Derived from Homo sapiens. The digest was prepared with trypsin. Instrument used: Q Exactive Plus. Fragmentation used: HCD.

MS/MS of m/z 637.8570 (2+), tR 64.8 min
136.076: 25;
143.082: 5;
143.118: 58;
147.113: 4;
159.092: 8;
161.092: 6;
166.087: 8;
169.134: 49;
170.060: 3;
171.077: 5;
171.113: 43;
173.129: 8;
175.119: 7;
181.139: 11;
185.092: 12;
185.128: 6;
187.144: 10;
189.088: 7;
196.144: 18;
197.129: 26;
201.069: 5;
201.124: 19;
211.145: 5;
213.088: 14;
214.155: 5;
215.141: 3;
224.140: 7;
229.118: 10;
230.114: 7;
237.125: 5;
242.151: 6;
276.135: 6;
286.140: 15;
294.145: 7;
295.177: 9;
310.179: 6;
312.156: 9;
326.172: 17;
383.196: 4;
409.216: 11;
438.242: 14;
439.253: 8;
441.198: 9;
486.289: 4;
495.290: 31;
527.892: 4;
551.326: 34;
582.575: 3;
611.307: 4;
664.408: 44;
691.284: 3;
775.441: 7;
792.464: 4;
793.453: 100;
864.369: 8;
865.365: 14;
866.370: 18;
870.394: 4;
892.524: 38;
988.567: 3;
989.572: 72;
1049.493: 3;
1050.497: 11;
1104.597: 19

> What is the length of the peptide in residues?
Its length is 11 residues.

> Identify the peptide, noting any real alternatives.
GLDPVEILQER(+6.02)
How sure: 0.99
Runners-up: none close

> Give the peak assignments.
143.12: a2, 169.13: int. PV-CO, 171.11: b2, 181.14: y1, 185.09: int. DP-CO, 197.13: int. PV, 201.12: int. LD-CO, 213.09: int. DP, 214.16: int. LQ-CO, 229.12: int. LD, 242.15: int. LQ, 286.14: b3, 310.18: y2, 312.16: int. DPV, 326.17: int. LDP, 383.20: b4, 438.24: y3, 439.25: int. PVEI, 441.20: int. DPVE, 486.29: y8-H2O++, 495.29: y8++, 551.33: y4, 611.31: b6, 664.41: y5, 775.44: y6-H2O, 793.45: y6, 892.52: y7, 989.57: y8, 1104.60: y9

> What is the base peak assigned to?
m/z 793.453 = y6; the last 6 residues (EILQER), charge 1+.